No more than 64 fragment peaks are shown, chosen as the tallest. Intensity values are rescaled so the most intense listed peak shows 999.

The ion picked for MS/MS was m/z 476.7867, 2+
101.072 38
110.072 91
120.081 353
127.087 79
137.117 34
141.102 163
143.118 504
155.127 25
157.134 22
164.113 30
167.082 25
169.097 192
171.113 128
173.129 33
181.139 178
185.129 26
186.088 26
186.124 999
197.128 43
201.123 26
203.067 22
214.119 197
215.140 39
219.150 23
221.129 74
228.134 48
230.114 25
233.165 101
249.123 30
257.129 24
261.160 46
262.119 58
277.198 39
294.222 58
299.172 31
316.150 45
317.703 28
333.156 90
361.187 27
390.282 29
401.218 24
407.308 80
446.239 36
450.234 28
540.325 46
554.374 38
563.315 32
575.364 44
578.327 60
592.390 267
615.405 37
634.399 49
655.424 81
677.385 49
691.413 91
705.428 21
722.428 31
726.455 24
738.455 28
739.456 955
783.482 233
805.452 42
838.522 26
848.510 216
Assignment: NVFNALIR[Label:13C(6)]
Posterior probability: 0.99
Formula: C37[13C]6H71N13O11; Calculated mass: 951.5597 Da; Precursor error: -0.9 ppm; Backbone bonds with an ion: 6 of 7; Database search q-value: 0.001; Species: Homo sapiens; Order not fixed by the main ion series: N4-A5
Annotation:
| m/z | ion |
|---|---|
| 181.139 | y1 |
| 294.222 | y2 |
| 407.308 | y3 |
| 592.390 | y5 |
| 739.456 | y6 |
| 838.522 | y7 |
| 214.119 | b2 |
| 361.187 | b3 |
| 164.113 | y1-NH3 |
| 277.198 | y2-NH3 |
| 390.282 | y3-NH3 |
| 575.364 | y5-NH3 |
| 722.428 | y6-NH3 |
| 186.124 | a2 |
| 157.134 | internal AL-CO |
| 185.129 | internal AL |
| 186.088 | internal NA |
| 262.119 | internal FN |
| 299.172 | internal NAL |
| 333.156 | internal FNA |
| 446.239 | internal FNAL |
| 120.081 | immonium F |

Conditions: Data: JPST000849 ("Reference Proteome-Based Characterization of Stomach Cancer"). The analysed material came from Homo sapiens. Gastric cancer cell lysates mixed with a heavy SILAC-labelled reference proteome, digested, peptides fractionated, and fractions analysed by LC-MS/MS on a Q Exactive. Conditions of this sample: strain: SNU-1; material: cells; health: stomach cancer; fraction: fraction 7. Protein cleavage by trypsin. Fragmentation by HCD; spectra measured on Q Exactive.